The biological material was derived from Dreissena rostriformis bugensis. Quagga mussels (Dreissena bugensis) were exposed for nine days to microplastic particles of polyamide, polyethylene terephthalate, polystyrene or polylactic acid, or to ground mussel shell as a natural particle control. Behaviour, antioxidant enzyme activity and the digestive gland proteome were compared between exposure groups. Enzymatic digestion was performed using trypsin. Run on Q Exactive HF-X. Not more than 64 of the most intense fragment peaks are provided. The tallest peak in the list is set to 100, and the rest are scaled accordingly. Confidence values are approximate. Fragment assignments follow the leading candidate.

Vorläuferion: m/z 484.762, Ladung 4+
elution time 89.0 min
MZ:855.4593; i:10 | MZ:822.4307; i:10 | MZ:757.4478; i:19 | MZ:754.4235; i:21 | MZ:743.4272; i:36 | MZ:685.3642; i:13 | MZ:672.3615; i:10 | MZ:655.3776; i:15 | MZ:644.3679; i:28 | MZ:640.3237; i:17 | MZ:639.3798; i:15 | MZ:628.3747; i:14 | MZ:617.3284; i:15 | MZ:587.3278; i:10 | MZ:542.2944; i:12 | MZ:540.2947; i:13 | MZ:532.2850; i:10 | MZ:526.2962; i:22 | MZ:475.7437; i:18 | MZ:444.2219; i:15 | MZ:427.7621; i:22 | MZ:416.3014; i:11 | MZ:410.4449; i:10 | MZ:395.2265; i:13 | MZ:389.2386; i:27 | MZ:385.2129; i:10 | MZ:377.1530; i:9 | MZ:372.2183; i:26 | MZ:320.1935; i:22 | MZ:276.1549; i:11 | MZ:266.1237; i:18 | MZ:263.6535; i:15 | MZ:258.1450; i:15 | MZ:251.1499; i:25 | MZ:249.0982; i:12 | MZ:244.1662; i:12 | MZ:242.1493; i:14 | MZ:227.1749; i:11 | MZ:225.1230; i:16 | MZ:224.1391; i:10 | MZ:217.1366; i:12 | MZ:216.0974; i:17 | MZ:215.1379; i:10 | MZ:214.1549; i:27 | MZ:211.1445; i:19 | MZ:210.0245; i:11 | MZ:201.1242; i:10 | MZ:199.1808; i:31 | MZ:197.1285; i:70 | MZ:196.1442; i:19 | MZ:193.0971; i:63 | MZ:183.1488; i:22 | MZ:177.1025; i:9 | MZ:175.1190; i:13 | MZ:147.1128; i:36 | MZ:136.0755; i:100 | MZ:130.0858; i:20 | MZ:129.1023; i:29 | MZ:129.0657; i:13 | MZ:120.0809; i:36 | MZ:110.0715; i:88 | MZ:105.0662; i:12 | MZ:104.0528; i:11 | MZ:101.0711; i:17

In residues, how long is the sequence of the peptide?
It contains 16 residues.

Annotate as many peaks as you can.
- 136.08: Imm-Y
- 110.07: Imm-H
- 197.13: internal-LT-H2O
- 147.11: y(1)
- 129.10: y(1)-H2O
- 389.24: y(3)
- 214.15: a(2)
- 251.15: internal-LH
- 526.30: y(4)
- 320.19: y(5)++
- 130.09: y(1)-NH3
- 266.12: internal-QH
- 475.74: b(8)-H2O++
- 101.07: a(1)
- 640.32: b(11)-H2O++
- 225.12: b(2)-NH3
- 263.65: y(4)++
- 444.22: b(4)-H2O
- 258.15: y(2)-H2O
- 639.38: y(5)
- 617.33: y(10)++
- 242.15: b(2)
- 685.36: b(6)-H2O
- 540.29: y(9)-NH3++
- 276.15: y(2)
- 822.43: b(7)-H2O
- 855.46: y(7)
- 224.14: b(2)-H2O
- 215.14: internal-LT
- 532.29: b(9)-H2O++
- 672.36: y(11)-H2O++

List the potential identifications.
QLGYLQHQLTDLHLEK (confident)

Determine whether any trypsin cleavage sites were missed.
No, none.

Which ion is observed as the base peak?
The ion Imm-Y accounts for m/z 136.0755: the immonium ion of tyrosine.

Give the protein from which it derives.
B box-type domain-containing protein (DPMN_063208, A0A9D4CA30, Dreissena polymorpha), residues 143 to 158.